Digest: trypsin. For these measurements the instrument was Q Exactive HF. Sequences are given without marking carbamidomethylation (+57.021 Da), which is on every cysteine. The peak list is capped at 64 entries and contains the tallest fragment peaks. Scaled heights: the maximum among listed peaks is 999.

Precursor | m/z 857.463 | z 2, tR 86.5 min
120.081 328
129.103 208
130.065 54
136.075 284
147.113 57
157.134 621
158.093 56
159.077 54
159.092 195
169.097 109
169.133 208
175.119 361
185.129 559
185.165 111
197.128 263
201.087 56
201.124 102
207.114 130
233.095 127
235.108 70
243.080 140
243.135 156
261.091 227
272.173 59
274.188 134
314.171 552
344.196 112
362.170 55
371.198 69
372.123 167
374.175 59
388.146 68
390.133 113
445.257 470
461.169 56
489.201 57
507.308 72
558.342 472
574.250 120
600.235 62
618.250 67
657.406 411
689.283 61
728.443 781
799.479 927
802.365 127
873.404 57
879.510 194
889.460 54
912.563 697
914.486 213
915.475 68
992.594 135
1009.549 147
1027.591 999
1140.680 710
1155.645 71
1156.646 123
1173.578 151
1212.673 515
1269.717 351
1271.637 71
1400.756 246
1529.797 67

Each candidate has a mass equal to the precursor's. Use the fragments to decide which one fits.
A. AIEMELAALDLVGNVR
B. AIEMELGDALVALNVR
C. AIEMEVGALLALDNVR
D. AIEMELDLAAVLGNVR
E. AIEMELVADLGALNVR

D, which is AIEMELDLAAVLGNVR.

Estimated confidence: 99%
Peak assignments:
157.134	a2
158.093	y1-17
175.119	y1
185.129	b2
233.095	internal EM-28
243.080	internal EM-18
243.135	internal IE
261.091	internal EM
274.188	y2
314.171	b3
372.123	internal EME-18
374.175	internal IEM
390.133	internal EME
445.257	y4
489.201	internal MELD
558.342	y5
574.250	b5
657.406	y6
728.443	y7
799.479	y8
802.365	b7
912.563	y9
1027.591	y10
1140.680	y11
1269.717	y12
1400.756	y13
1529.797	y14
Apparently also in the isolation window: TGDNIGYITFVLFPR, 2+, precursor 856.95. Ions: b2 159.077, y2 272.173, b4 388.146, y7 879.510, y8 992.594, y10 1212.673